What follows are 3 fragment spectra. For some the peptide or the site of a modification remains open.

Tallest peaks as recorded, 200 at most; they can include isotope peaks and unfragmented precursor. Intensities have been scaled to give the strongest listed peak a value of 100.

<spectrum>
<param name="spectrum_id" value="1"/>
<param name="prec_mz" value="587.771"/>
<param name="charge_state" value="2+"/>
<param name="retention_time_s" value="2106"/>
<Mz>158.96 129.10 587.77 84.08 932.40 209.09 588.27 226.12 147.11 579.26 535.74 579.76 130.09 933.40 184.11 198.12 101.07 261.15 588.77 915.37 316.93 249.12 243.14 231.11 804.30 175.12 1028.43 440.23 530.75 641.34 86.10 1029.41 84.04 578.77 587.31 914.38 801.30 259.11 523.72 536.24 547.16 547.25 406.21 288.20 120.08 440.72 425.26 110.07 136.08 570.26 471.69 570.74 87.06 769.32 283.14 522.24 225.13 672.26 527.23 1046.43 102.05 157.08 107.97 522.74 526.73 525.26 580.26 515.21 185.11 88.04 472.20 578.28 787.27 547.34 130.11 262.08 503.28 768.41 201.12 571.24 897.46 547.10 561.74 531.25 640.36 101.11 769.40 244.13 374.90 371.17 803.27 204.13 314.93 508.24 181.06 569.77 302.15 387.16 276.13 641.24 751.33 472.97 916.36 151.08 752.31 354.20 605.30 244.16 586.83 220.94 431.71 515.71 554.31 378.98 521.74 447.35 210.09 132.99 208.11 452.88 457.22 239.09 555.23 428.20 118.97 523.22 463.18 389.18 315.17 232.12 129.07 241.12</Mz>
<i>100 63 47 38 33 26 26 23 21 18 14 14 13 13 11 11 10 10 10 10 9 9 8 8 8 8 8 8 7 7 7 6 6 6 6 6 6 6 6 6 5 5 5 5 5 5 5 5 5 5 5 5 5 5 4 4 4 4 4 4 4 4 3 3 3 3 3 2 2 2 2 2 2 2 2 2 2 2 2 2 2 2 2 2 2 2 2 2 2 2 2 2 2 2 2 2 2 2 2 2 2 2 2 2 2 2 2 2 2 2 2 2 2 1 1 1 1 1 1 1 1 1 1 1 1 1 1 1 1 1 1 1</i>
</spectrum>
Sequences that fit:
* NKYEDEINK with a sodium ion in place of a proton (+21.982 Da); the site is not settled [90%]
Fragment ions: 129.10 (y1-H2O) | 587.77 (precursor(2+)) | 84.08 (Imm-K-NH3) | 932.40 (y7) | 588.27 (precursor(2+) M+1) | 226.12 (b2-NH3) | 147.11 (y1) | 579.26 (precursor-NH3(2+)) | 579.76 (precursor-NH3(2+) M+1) | 130.09 (y1-NH3) | 933.40 (y7 M+1) | 261.15 (y2) | 588.77 (precursor(2+) M+2) | 915.37 (y7-NH3) | 243.14 (b2) | 1028.43 (b8) | 530.75 (y8(2+)) | 86.10 (Imm-L/I) | 84.04 (Imm-E-H2O) | 914.38 (b7) | 801.30 (b6) | 406.21 (b3) | 136.08 (Imm-Y) | 87.06 (a1) | 522.24 (y8-NH3(2+)) | 225.13 (b2-H2O) | 672.26 (b5) | 102.05 (Imm-E) | 522.74 (y8-NH3(2+) M+1) | 580.26 (precursor-NH3(2+) M+2) | 88.04 (Imm-D) | 130.11 (y1-H2O M+1) | 503.28 (y4) | 531.25 (y8(2+) M+1) | 101.11 (Imm-K) | 244.13 (y2-NH3) | 752.31 (y6-NH3) | 521.74 (y8-H2O(2+)) | 389.18 (b3-NH3)

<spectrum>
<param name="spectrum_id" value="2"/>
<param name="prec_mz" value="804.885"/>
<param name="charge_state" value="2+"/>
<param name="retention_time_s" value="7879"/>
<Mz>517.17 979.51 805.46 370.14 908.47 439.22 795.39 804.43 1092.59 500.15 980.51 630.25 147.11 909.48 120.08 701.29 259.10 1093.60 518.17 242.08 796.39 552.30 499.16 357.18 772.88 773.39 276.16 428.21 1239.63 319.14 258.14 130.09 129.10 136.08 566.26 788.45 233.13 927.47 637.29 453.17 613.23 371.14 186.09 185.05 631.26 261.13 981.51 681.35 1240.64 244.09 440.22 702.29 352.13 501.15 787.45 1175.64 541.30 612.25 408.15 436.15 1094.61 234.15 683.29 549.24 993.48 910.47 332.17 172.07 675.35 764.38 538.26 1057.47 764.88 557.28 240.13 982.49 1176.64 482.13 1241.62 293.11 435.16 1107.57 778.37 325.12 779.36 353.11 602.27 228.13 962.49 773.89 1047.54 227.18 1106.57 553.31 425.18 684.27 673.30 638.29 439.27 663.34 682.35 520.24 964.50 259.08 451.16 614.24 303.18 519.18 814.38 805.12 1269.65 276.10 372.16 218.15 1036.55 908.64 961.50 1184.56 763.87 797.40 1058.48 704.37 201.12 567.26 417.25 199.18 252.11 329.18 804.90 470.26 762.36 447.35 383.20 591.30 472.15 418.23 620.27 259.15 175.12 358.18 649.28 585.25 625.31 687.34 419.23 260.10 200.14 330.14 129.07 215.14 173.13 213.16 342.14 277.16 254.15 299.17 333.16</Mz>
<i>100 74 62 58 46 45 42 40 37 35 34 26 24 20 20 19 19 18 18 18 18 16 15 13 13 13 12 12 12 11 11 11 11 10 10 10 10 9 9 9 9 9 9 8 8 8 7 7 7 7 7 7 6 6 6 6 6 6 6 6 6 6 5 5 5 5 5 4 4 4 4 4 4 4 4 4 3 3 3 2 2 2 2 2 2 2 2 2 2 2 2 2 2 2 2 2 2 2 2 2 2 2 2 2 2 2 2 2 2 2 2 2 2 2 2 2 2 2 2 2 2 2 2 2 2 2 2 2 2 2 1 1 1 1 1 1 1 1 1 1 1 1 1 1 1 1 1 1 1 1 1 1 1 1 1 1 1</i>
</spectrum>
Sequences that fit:
* SN(-nh3)GQM(ox)LAINEIYEK [50%]
* SNGQ(-nh3)M(ox)LAINEIYEK [25%]
* none of these [25%]
The doubt is over which residue is modified.
Fragment ions, assuming the first: 517.17 (b5) | 979.51 (y8) | 370.14 (b4) | 908.47 (y7) | 439.22 (y3) | 795.39 (y6) | 1092.59 (y9) | 500.15 (b5-NH3) | 980.51 (y8 M+1) | 630.25 (b6) | 147.11 (y1) | 909.48 (y7 M+1) | 701.29 (b7) | 1093.60 (y9 M+1) | 518.17 (b5 M+1) | 242.08 (b3) | 796.39 (y6 M+1) | 552.30 (y4) | 499.16 (b5-H2O) | 357.18 (int. INE) | 772.88 (precursor-CH4SO(2+)) | 773.39 (precursor-CH4SO(2+) M+1) | 276.16 (y2) | 428.21 (int. AINE) | 1239.63 (y10) | 258.14 (y2-H2O) | 130.09 (y1-NH3) | 129.10 (y1-H2O) | 136.08 (Imm-Y) | 566.26 (b6-CH4SO) | 233.13 (int. M(ox)L-CO) | 637.29 (b7-CH4SO) | 453.17 (b5-CH4SO) | 613.23 (b6-NH3) | 371.14 (b4 M+1) | 186.09 (int. GQ) | 185.05 (b2) | 631.26 (b6 M+1) | 261.13 (int. M(ox)L) | 981.51 (y8 M+2) | 681.35 (y5) | 1240.64 (y10 M+1) | 244.09 (int. NE) | 440.22 (y3 M+1) | 702.29 (b7 M+1) | 352.13 (b4-H2O) | 501.15 (b5-NH3 M+1) | 910.47 (y7 M+2) | 332.17 (int. M(ox)LA) | 675.35 (y11-H2O(2+)) | 293.11 (int. YE) | 353.11 (b4-NH3) | 228.13 (int. IN) | 773.89 (precursor-CH4SO(2+) M+2) | 673.30 (a7) | 638.29 (b7-CH4SO M+1) | 663.34 (y5-H2O) | 682.35 (y5 M+1) | 520.24 (int. NEIY) | 614.24 (b6-NH3 M+1) | 519.18 (b5 M+2) | 814.38 (b8) | 276.10 (int. QM(ox)) | 961.50 (y8-H2O) | 797.40 (y6 M+2) | 567.26 (b6-CH4SO M+1) | 470.26 (int. INEI) | 259.15 (y2-H2O M+1) | 358.18 (int. INE M+1) | 200.14 (int. IN-CO) | 342.14 (a4) | 277.16 (int. IY)

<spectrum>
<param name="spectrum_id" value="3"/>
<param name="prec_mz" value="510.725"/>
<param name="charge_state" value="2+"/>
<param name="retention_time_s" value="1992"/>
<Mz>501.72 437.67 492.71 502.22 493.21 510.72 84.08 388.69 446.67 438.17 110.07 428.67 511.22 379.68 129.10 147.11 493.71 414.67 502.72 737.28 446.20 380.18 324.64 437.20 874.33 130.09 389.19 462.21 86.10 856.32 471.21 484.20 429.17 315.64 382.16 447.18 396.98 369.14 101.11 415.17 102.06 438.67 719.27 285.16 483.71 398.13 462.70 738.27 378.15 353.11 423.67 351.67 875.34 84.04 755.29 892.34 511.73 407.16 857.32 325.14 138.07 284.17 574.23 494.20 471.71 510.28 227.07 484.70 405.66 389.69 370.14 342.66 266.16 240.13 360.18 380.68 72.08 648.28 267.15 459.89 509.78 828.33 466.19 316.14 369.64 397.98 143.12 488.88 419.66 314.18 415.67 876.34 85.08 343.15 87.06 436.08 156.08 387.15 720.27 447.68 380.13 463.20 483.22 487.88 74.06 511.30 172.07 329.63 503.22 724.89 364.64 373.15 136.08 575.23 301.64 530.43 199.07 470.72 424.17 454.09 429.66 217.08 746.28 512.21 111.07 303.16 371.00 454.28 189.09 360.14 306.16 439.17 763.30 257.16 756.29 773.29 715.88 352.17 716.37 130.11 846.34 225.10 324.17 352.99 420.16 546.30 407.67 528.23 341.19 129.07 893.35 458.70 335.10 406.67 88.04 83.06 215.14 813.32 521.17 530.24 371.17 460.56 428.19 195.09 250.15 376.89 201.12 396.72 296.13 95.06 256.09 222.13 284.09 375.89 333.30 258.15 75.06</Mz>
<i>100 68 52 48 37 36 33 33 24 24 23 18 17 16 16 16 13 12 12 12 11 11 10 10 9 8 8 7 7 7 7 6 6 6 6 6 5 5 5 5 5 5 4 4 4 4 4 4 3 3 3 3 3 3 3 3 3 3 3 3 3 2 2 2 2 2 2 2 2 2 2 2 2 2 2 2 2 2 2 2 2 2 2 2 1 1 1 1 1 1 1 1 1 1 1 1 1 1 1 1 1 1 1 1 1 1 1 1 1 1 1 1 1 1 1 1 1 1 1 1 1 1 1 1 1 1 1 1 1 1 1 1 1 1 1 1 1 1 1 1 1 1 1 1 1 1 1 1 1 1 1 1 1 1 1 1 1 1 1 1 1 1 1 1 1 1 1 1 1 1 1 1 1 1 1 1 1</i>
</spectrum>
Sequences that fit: unassigned

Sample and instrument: The sample under study is from Arabidopsis thaliana. The proteins had been digested by trypsin. The mass spectrometer used was Q Exactive, with HCD as the fragmentation method.